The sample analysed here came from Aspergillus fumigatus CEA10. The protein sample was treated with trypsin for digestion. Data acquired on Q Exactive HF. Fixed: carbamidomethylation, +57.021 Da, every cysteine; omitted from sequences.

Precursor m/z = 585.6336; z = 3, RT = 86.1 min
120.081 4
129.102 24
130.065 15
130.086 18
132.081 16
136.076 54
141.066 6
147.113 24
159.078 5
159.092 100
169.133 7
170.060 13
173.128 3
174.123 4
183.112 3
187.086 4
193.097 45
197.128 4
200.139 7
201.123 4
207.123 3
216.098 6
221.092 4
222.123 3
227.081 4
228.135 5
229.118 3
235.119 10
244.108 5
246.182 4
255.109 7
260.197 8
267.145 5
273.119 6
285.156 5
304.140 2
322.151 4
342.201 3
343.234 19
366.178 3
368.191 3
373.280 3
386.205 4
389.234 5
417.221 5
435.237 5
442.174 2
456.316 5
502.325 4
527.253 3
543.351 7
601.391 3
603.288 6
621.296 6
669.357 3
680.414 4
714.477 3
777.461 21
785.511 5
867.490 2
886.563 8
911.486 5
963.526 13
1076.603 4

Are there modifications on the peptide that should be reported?
None.

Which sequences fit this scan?
GYWGTNLGEPHSLPVK
Reliability: near certain, 99%

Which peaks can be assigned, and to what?
* 129.102 = y1-H2O
* 130.086 = y1-NH3
* 136.076 = Imm-Y
* 141.066 = int. GT-H2O
* 147.113 = y1
* 159.078 = int. GT
* 159.092 = Imm-W
* 169.133 = int. PV-CO
* 173.128 = int. SL-CO
* 183.112 = int. SL-H2O
* 193.097 = a2
* 197.128 = int. PV
* 200.139 = int. NL-CO
* 201.123 = int. SL
* 207.123 = int. PH-CO
* 216.098 = int. TN
* 221.092 = b2
* 228.135 = int. NL
* 235.119 = int. PH
* 244.108 = int. WG
* 246.182 = y2
* 255.109 = int. GTN-H2O
* 273.119 = int. GTN
* 285.156 = int. NLG
* 304.140 = int. PHS-H2O
* 322.151 = int. PHS
* 343.234 = y3
* 386.205 = int. GTNL
* 389.234 = y7++
* 435.237 = int. PHSL
* 456.316 = y4
* 543.351 = y5
* 680.414 = y6
* 777.461 = y7
* 963.526 = y9
* 1076.603 = y10

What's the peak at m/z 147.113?
m/z 147.113 is identified as y1, representing the last residue (K), charge 1+.